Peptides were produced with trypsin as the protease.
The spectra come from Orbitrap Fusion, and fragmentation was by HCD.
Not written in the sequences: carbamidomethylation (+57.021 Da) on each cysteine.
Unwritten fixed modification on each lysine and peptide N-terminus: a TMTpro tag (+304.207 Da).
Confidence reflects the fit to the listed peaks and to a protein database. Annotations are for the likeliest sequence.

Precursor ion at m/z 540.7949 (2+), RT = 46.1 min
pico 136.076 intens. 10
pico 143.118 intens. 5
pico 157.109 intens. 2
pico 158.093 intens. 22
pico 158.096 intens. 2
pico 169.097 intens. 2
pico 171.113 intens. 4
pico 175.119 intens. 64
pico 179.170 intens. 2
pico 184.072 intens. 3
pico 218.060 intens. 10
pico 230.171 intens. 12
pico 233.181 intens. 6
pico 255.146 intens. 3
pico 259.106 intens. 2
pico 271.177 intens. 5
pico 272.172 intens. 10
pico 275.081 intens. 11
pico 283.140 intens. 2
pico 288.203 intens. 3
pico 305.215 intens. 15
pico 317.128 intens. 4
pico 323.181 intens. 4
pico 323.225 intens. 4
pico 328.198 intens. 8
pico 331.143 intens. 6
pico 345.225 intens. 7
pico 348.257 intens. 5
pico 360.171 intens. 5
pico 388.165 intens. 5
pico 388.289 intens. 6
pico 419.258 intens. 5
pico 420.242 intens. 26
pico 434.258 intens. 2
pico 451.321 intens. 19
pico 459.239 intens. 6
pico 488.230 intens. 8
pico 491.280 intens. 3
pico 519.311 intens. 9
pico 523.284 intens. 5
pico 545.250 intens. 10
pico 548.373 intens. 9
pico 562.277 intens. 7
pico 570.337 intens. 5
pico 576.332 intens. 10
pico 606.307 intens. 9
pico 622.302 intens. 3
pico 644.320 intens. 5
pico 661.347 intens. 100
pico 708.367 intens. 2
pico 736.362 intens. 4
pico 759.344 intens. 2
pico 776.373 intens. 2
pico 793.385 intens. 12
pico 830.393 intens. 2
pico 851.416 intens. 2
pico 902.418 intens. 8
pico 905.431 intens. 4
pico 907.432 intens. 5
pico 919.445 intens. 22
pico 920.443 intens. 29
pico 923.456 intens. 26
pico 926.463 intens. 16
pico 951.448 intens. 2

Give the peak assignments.
143.118: internal GL-CO | 157.109: y1-H2O | 158.093: y1-NH3 | 171.113: internal GL | 175.119: y1 | 218.060: internal GC | 271.177: y2-NH3 | 275.081: internal GCG | 288.203: y2 | 305.215: whole tag | 317.128: internal VGC | 328.198: y3-NH3 | 331.143: internal CGL | 345.225: y3 | 388.165: internal GCGL | 420.242: b1 | 488.230: y4-NH3 | 519.311: b2 | 545.250: y5-NH3 | 562.277: y5 | 576.332: b3 | 644.320: y6-NH3 | 661.347: y6 | 708.367: a4 | 736.362: b4 | 793.385: b5

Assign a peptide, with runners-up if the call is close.
- DVGCGLR - secure

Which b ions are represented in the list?
b1, b2, b3, b4 and b5.